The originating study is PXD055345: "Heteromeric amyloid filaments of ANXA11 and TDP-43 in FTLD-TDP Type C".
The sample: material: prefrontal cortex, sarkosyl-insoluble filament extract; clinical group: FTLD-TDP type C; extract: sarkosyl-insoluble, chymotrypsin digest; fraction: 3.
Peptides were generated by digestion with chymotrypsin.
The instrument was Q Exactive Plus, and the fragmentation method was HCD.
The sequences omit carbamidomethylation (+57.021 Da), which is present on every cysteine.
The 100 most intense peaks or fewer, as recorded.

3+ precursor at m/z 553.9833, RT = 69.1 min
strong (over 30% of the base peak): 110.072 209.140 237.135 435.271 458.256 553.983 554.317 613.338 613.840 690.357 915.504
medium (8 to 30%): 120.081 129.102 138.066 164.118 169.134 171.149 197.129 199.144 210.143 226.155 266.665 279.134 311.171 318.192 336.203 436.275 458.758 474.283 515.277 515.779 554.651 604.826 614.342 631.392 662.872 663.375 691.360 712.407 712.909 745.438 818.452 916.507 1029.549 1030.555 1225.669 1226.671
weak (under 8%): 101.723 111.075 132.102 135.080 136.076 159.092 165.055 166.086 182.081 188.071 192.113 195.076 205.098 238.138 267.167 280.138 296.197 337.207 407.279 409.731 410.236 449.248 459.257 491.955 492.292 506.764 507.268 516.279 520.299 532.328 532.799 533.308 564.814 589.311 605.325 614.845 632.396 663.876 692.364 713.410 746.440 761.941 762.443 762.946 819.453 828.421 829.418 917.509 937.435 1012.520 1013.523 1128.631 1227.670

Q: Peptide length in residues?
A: A total of 14 residues.

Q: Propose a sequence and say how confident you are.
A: HVVVPVNPKTDRLW [99%]

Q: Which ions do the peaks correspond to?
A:
| m/z | ion |
|---|---|
| 205.098 | y1+ +W |
| 474.283 | y3+ +RL |
| 589.311 | y4+ +D |
| 690.357 | y5+ +T |
| 818.452 | y6+ +K |
| 409.731 | y6++ |
| 915.504 | y7+ +P |
| 458.256 | y7++ |
| 1029.549 | y8+ +N |
| 515.277 | y8++ |
| 564.814 | y9++ +V |
| 1225.669 | y10+ +P |
| 613.338 | y10++ |
| 662.872 | y11++ +V |
| 712.407 | y12++ +V |
| 761.941 | y13++ +V |
| 237.135 | b2+ +HV |
| 336.203 | b3+ +V |
| 435.271 | b4+ +V |
| 532.328 | b5+ +P |
| 266.665 | b5++ |
| 631.392 | b6+ +V |
| 745.438 | b7+ +N |
| 449.248 | y7-H2O++ |
| 1012.520 | y8-NH3+ |
| 506.764 | y8-NH3++ |
| 604.826 | y10-NH3++ |
| 318.192 | b3-H2O+ |
| 209.140 | a2+ |
| 407.279 | a4+ |
| 553.983 | precursor+++ |
| 169.134 | internal-VP-CO |
| 171.149 | internal-VV-CO |
| 197.129 | internal-VP |
| 199.144 | internal-VV |
| 226.155 | internal-PK |
| 296.197 | internal-VVP |
| 311.171 | internal-PVN |
| 110.072 | imm(H) |
| 159.092 | imm(W) |
| 111.075 | imm(H) isotope |
| 210.143 | a2+ isotope |
| 238.138 | b2+ isotope |
| 267.167 | b5++ isotope |
| 337.207 | b3+ isotope |
| 436.275 | b4+ isotope |
| 458.758 | y7++ isotope |
| 459.257 | y7++ 2nd isotope |
| 507.268 | y8-NH3++ isotope |
| 515.779 | y8++ isotope |
| 516.279 | y8++ 2nd isotope |
| 554.317 | precursor+++ isotope |
| 554.651 | precursor+++ 2nd isotope |
| 605.325 | y10-NH3++ isotope |
| 613.840 | y10++ isotope |
| 614.342 | y10++ 2nd isotope |
| 614.845 | y10++ 3rd isotope |
| 632.396 | b6+ isotope |
| 663.375 | y11++ isotope |
| 663.876 | y11++ 2nd isotope |
| 691.360 | y5+ isotope |
| 692.364 | y5+ 2nd isotope |
| 712.909 | y12++ isotope |
| 713.410 | y12++ 2nd isotope |
| 746.440 | b7+ isotope |
| 762.443 | y13++ isotope |
| 762.946 | y13++ 2nd isotope |
| 819.453 | y6+ isotope |
| 916.507 | y7+ isotope |
| 917.509 | y7+ 2nd isotope |
| 1013.523 | y8-NH3+ isotope |
| 1030.555 | y8+ isotope |
| 1226.671 | y10+ isotope |
| 1227.670 | y10+ 2nd isotope |